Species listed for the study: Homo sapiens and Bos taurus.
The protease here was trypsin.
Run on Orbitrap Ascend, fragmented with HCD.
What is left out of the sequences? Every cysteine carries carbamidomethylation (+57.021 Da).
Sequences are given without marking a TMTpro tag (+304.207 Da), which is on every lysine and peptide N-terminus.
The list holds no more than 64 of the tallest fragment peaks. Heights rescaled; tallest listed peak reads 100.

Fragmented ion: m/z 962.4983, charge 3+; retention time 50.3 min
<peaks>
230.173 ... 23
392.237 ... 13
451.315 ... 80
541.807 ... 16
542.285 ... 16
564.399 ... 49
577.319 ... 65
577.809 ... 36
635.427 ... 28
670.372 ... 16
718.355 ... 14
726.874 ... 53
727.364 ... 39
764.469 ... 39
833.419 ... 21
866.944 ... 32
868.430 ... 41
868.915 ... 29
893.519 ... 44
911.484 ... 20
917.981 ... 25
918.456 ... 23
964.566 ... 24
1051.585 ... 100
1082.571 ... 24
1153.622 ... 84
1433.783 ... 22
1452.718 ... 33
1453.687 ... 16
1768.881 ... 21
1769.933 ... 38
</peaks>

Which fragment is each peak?
b4^2+ = 392.237, y1 = 451.315, b7^2+ = 541.807, y2 = 564.399, b8^2+ = 577.319, y3 = 635.427, b3 = 670.372, b11-NH3^2+ = 718.355, b11^2+ = 726.874, y4 = 764.469, y14^2+ = 866.944, b14^2+ = 868.430, y5 = 893.519, b15^2+ = 917.981, y6 = 964.566, y7 = 1051.585, b7 = 1082.571, b8 = 1153.622, y11 = 1433.783, b11 = 1452.718

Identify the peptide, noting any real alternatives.
VHELQGNAPSDPDAVSAEEALK
Assignment confidence: 99%